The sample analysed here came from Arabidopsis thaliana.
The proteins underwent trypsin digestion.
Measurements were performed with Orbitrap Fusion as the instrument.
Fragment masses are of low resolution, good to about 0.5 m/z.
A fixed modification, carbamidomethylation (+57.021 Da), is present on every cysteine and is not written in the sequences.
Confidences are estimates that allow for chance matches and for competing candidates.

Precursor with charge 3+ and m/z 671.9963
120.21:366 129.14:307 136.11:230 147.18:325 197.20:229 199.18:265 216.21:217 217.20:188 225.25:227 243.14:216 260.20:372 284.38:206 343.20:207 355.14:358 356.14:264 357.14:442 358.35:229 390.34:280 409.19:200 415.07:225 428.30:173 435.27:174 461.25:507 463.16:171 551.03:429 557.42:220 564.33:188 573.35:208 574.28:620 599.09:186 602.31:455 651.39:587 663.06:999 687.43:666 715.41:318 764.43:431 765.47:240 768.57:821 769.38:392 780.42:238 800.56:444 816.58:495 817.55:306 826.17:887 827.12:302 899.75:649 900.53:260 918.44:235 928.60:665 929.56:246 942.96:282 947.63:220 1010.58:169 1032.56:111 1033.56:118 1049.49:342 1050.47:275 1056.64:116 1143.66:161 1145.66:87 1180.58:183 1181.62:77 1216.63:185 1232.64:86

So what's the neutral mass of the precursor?
It is 2012.967 Da, since (m/z − 1.00728) × 3 gives that value.

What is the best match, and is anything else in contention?
ESFDFRPGMMTINLDLK (confidence 99%)

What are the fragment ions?
120.21,immonium F
129.14,y1-H2O+
147.18,y1+
243.14,y2-NH3+
260.20,y2+
551.03,y14+++
602.31,y5+
715.41,y6+
768.57,y13++
816.58,y7+
817.55,y7+ 13C
826.17,y14++
899.75,y15++
918.44,b8-H2O+
942.96,y16++
947.63,y8+
1049.49,b9-H2O+
1050.47,b9-H2O+ 13C
1232.64,y11+